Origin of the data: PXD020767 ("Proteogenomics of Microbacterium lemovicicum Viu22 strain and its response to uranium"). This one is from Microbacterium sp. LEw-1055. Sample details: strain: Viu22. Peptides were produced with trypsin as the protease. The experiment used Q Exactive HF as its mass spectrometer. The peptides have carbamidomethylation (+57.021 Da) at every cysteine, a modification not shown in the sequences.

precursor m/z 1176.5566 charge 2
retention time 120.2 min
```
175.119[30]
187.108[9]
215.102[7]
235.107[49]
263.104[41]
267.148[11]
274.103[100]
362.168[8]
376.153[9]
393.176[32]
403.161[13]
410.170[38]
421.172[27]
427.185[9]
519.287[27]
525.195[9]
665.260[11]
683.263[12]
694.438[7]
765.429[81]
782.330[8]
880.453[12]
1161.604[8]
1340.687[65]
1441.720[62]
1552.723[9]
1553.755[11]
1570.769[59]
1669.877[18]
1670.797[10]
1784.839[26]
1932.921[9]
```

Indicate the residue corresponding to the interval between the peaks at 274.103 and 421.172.
The interval measures 147.069 and matches phenylalanine (F), residue mass 147.068.

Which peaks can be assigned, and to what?
175.119 y1+, 187.108 VS internal, 215.102 DV internal, 235.107 DF-CO internal, 263.104 DF internal, 274.103 b3+, 362.168 FDV internal, 393.176 a4+, 403.161 b4-H2O+, 410.170 DFF internal, 421.172 b4+, 519.287 y5+, 525.195 DFFD internal, 665.260 b6-H2O+, 683.263 b6+, 765.429 y7+, 782.330 b7+, 880.453 y8+, 1340.687 y12+, 1441.720 y13+, 1553.755 y14-NH3+, 1570.769 y14+, 1784.839 y16+

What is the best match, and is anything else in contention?
SADFFDVETYPSIDFVSTGVR (confident)